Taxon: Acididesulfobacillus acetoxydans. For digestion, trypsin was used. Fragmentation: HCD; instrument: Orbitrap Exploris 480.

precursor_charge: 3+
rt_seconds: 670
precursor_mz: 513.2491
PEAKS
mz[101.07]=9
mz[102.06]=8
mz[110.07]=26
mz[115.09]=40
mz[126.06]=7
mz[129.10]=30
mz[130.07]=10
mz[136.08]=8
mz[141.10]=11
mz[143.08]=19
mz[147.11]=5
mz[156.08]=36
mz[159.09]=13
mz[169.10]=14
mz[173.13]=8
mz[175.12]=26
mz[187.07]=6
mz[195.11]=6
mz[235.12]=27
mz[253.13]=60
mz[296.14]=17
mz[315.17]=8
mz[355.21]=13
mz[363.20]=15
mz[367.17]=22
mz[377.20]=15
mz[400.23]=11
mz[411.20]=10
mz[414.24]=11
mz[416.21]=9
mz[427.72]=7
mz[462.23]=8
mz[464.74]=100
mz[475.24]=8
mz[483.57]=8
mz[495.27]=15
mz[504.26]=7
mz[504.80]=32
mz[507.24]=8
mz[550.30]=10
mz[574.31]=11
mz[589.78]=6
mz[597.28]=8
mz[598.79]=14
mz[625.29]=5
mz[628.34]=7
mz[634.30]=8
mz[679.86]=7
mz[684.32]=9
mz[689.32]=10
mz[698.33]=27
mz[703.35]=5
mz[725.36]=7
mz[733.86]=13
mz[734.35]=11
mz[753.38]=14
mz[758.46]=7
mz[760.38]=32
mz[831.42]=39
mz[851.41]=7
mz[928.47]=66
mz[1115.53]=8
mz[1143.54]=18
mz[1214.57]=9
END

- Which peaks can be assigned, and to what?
  156.08 y1 +H, 253.13 y2 +P, 411.20 y4 +SA, 597.28 y5 +W, 684.32 y6 +S, 698.33 y12^2, 733.86 y13^2 +A, 143.08 b2 +AA, 753.38 b7, 377.20 b7^2, 427.72 b8^2 +T, 1214.57 b11 +SWS, 235.12 y2-H2O, 689.32 y12-H2O^2, 462.23 b9-H2O^2, 598.79 b11-H2O^2, 634.30 b12-H2O^2, 115.09 a2, 507.24 p-H2O^3, 110.07 H immonium, 136.08 Y immonium, 159.09 W immonium

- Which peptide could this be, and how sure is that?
  AAGYRPHTSWSAPH (very strong)

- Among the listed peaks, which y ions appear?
  y1, y2, y4, y5, y6, y12 and y13.

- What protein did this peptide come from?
  NarG-like domain protein (DEACI_2850, A0A8S0XYH1), residues 274 to 287.

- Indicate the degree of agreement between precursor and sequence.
  Taking 513.2480 as the calculated m/z, the error equals +2.1 ppm.